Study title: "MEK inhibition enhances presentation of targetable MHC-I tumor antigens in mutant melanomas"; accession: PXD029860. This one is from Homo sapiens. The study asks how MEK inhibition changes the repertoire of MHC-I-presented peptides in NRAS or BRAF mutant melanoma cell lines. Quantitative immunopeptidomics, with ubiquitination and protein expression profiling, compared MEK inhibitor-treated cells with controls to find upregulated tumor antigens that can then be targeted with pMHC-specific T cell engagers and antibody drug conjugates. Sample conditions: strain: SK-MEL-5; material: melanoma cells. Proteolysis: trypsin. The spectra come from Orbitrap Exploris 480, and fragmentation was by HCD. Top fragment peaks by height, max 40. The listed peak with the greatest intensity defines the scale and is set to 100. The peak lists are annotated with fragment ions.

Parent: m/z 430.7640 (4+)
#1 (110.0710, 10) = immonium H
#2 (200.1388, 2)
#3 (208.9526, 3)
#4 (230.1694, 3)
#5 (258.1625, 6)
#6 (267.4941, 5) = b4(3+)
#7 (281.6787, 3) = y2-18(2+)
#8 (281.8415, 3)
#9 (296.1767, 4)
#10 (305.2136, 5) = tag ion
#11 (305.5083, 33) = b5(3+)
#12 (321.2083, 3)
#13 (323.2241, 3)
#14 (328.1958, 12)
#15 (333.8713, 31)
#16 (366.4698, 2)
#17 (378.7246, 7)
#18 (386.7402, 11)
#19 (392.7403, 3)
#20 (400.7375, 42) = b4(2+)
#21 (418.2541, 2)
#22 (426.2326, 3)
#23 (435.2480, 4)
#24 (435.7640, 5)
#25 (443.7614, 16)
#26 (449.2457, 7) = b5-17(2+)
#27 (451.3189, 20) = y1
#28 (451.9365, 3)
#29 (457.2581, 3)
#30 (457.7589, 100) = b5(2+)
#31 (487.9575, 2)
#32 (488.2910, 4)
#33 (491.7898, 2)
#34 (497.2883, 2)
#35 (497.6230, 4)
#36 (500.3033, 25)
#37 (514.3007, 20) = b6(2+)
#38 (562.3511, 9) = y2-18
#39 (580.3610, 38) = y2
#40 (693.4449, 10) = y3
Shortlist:
1) [+304.2071]-RTTHNIIEK[+304.2071] (0.95)
Modifications: a TMTpro tag on the N-terminus and a TMTpro tag on K9 | Chemical formula: C63[13C]14H132N18[15N]4O21 | Theoretical neutral mass: 1719.0288 Da | Mass error: -1.1 ppm | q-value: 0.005 | Source protein: Sterol regulatory element-binding protein 2 (SREBF2, Q12772) | Protein positions: 332-340 | Neutral mass: 1719.027 Da